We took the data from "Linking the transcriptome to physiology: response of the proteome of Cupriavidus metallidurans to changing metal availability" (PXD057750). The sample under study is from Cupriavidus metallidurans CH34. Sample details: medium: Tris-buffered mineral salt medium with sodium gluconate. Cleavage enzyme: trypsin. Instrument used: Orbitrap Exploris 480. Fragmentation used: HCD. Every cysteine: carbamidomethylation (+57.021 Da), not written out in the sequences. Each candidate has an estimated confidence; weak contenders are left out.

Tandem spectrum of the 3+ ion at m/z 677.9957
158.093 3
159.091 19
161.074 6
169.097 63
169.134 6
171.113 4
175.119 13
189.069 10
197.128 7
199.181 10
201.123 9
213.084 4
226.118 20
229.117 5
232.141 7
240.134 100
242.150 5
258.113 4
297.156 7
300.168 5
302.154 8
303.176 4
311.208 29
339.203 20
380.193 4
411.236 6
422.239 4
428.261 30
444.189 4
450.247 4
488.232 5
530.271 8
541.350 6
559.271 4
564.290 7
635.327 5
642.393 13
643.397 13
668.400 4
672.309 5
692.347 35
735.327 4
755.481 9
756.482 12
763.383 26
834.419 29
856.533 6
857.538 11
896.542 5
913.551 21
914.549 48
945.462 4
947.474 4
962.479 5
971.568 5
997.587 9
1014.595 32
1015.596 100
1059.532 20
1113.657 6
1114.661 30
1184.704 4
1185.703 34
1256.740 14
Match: GMIWAADIDPQAAGANFAGR
ID confidence: confident, 99%
Modified residues: none
Monoisotopic mass: 2030.9632 Da
Mass error: +1.0 ppm
Share of listed intensity explained: 24%
Cleavages seen: 15 of 19
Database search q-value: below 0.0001
Protein match: Adenosylmethionine-8-amino-7-oxononanoate aminotransferase (bioA, Q1LS76)
Location: 412-431
Species: Cupriavidus metallidurans
Ions assigned: 692.35 [y7]; 834.42 [y9]; 763.38 [y8]; 1059.53 [y11]; 159.09 [imm W]; 175.12 [y1]; 189.07 [b2]; 530.27 [y11²⁺]; 302.15 [b3]; 297.16 [internal-PQA]; 564.29 [y5]; 232.14 [y2]; 161.07 [a2]; 488.23 [b4]; 962.48 [y10]; 635.33 [y6]; 945.46 [y10-NH3]; 444.19 [internal-WAAD]; 450.25 [y4]; 303.18 [y3]; 559.27 [b5]; 158.09 [y1-NH3]